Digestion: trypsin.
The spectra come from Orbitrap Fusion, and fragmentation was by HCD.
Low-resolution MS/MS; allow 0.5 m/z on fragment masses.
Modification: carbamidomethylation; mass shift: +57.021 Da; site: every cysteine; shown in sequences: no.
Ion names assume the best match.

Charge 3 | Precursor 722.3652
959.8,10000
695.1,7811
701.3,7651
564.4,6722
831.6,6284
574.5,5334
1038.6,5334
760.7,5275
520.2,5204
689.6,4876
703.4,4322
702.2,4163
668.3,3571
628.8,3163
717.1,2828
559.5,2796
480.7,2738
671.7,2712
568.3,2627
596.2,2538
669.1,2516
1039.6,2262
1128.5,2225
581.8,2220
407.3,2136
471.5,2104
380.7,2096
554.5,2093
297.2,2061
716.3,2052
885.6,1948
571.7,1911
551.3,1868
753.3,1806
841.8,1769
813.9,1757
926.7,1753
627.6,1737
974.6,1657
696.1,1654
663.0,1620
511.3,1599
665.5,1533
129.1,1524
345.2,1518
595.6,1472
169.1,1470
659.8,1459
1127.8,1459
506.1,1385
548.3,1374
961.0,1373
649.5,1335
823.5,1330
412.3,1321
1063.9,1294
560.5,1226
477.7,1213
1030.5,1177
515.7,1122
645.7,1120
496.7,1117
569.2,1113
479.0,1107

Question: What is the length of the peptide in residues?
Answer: The peptide is 20 residues long.

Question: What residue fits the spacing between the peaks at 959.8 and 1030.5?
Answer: The difference is 70.7, which corresponds to alanine (A), residue mass 71.0.

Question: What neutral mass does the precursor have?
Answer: 2164.074 Da, calculated as (m/z − 1.00728) × 3.

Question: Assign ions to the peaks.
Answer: 574.5: y5, 689.6: y6, 760.7: y7, 831.6: y8, 959.8: y9, 1030.5: y10, 1127.8: y11, 564.4: y11++, 548.3: b4, 823.5: b7, 412.3: b7++, 1038.6: b9, 520.2: b9++, 568.3: b10++, 703.4: b13++, 559.5: b10-H2O++, 668.3: b12++ or y19+++, 1039.6: b9 13C

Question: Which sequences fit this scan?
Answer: YREVM(ox)GATNPAQAADGTIRK, probability 99%

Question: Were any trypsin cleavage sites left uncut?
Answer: Missed sites: 2, after R2 and R19.

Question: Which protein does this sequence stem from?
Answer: Nucleoside diphosphate kinase (ndk, A9W4A4), residues 86 to 105.

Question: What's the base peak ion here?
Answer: m/z 959.8 is due to y9, that is, the last 9 residues (QAADGTIRK), charge 1+.